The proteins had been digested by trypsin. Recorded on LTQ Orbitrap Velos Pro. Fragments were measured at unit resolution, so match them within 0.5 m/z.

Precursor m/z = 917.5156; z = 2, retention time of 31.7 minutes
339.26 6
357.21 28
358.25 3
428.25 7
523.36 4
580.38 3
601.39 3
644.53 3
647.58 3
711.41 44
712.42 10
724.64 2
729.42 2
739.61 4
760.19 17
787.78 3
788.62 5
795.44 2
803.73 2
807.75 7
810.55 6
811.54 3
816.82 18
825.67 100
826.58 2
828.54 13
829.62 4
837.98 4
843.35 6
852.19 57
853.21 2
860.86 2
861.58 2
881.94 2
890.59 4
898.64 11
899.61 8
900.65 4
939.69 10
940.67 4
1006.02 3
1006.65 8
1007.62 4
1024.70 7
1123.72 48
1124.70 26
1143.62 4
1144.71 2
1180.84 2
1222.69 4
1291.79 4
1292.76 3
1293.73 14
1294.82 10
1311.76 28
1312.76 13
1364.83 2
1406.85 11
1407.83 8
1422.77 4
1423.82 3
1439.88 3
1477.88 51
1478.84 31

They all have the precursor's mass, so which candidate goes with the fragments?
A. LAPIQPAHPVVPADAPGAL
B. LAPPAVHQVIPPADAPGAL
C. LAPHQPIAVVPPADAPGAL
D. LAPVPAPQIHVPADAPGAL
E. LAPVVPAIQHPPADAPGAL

A fits best. Matches (b and y ions) = 21 for A, 13 for B, 16 for C, 15 for D and 13 for E.

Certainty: firm
Assignments: 825.67 y17++; 852.19 b18++ or y18-H2O++; 1477.88 b15; 1123.72 b11; 711.41 y8; 1478.84 b15 iso1; 357.21 y4; 1311.76 y14; 1124.70 b11 iso1; 816.82 b17++ or y17-H2O++; 1293.73 y14-H2O; 828.54 b8; 1312.76 y14 iso1; 1406.85 b14; 712.42 y8 iso1; 1294.82 y14-H2O iso1; 1006.65 y11; 1407.83 b14 iso1; 428.25 y5; 1024.70 b10; 339.26 y4-H2O; 1291.79 b13; 829.62 b8 iso1; 523.36 b5; 1143.62 y12; 1422.77 y15-NH3; 358.25 y4 iso1; 1439.88 y15; 1292.76 b13 iso1; 1423.82 y15-NH3 iso1; 1144.71 y12 iso1